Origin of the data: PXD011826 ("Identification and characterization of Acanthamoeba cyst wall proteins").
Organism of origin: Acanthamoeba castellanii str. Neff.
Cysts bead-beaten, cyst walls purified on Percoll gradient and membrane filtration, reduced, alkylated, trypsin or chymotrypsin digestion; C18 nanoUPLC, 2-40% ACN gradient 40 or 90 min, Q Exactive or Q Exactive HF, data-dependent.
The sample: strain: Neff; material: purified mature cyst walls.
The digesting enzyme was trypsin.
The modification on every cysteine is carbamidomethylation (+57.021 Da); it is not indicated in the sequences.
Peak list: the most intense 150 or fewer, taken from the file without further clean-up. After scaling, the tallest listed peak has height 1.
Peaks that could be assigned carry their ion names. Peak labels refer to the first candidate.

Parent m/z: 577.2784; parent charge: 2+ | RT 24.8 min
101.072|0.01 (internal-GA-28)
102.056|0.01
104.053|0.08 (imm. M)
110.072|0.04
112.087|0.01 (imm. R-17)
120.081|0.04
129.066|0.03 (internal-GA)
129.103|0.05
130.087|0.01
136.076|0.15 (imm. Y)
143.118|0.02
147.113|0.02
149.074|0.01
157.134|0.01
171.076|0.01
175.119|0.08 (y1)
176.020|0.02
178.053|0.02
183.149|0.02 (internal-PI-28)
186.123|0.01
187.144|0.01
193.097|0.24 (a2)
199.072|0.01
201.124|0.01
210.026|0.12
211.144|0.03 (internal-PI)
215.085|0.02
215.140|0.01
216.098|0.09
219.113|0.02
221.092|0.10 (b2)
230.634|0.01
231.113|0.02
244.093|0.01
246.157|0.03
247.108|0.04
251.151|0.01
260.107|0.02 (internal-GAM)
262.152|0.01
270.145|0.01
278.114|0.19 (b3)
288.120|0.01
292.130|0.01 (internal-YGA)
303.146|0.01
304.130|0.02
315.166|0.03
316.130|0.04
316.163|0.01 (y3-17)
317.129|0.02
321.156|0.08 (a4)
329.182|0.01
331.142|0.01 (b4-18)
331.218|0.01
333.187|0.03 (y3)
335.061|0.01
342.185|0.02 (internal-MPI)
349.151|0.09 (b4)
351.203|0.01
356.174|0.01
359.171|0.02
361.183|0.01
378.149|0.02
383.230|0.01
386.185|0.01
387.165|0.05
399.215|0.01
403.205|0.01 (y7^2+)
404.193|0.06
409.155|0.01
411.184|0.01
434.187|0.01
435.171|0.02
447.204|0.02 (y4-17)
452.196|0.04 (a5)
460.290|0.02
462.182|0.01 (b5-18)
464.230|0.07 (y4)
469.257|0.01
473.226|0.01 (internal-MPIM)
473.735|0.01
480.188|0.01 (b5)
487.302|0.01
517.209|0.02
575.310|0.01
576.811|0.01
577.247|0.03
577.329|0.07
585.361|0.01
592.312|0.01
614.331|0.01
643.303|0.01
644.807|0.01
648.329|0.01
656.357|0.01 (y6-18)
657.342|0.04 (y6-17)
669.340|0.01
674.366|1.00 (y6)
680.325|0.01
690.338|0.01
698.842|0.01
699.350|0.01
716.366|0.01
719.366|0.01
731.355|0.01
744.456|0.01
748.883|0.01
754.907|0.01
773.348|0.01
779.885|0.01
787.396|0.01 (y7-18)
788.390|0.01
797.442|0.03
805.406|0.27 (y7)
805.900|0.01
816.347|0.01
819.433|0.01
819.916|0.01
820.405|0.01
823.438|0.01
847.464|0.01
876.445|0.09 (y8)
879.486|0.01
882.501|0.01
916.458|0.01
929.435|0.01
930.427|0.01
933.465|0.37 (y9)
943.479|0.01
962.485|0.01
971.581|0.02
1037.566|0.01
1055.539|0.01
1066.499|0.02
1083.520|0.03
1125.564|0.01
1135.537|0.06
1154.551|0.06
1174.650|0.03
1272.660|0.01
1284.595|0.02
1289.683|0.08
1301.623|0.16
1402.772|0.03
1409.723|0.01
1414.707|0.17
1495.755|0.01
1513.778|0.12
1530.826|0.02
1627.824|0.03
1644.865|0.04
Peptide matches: {"GYGAMPIMGTR": 0.50, "GYGAMPLMGTR": 0.50}
The I/L forms fit the peaks equally well.
Precursor neutral mass: 1152.542 Da